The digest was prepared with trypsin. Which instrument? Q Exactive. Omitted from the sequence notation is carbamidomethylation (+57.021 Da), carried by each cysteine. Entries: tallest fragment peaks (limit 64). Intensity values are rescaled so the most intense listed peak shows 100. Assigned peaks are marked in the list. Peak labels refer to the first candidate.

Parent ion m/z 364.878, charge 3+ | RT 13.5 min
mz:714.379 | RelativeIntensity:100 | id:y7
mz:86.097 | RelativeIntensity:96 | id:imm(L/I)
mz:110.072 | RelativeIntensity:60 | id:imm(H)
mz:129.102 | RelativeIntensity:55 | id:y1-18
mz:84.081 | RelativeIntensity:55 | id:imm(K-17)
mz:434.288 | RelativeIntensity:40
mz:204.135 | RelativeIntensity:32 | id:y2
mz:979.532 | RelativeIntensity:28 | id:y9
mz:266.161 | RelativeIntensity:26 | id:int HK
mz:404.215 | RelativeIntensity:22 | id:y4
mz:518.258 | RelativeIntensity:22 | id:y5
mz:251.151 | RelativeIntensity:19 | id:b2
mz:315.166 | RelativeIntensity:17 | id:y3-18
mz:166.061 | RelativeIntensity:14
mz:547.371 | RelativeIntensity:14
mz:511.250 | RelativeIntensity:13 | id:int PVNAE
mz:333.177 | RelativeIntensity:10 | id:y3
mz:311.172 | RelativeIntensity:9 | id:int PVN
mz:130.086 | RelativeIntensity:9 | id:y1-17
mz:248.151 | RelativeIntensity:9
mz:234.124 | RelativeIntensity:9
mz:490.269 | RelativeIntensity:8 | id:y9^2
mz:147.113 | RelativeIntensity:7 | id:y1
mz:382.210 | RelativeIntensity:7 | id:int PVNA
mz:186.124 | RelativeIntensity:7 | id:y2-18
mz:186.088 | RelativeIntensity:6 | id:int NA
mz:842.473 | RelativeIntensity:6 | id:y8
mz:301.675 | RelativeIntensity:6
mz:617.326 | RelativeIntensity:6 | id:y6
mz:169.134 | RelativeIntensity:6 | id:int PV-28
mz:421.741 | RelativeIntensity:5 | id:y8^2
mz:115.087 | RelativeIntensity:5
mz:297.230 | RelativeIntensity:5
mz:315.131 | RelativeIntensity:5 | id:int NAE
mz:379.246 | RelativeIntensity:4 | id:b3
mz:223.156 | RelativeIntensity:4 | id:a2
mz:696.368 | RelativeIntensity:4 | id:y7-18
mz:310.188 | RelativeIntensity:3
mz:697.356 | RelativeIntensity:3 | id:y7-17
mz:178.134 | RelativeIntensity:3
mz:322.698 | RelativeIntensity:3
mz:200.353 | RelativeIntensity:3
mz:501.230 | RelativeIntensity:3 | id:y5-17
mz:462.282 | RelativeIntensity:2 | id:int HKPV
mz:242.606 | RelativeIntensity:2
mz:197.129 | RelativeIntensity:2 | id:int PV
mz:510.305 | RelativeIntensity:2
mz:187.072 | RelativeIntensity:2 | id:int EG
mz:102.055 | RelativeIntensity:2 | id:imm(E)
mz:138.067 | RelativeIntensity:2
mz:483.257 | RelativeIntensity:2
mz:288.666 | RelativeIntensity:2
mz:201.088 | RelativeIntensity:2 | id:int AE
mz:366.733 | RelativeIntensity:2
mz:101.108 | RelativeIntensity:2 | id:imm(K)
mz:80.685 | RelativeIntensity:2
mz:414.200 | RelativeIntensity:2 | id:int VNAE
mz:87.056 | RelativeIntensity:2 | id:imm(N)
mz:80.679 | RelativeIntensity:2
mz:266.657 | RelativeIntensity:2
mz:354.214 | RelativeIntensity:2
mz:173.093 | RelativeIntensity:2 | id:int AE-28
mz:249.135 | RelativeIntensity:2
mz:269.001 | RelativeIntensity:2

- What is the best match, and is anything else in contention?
  IHKPVNAEGK, 99%

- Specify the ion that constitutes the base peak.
  The signal at m/z 714.379 corresponds to y7, namely the last 7 residues (PVNAEGK), charge 1+.

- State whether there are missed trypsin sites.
  No missed sites.

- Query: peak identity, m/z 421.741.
  m/z 421.741 is identified as y8^2, representing the last 8 residues (KPVNAEGK), charge 2+.

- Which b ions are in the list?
  b2 and b3.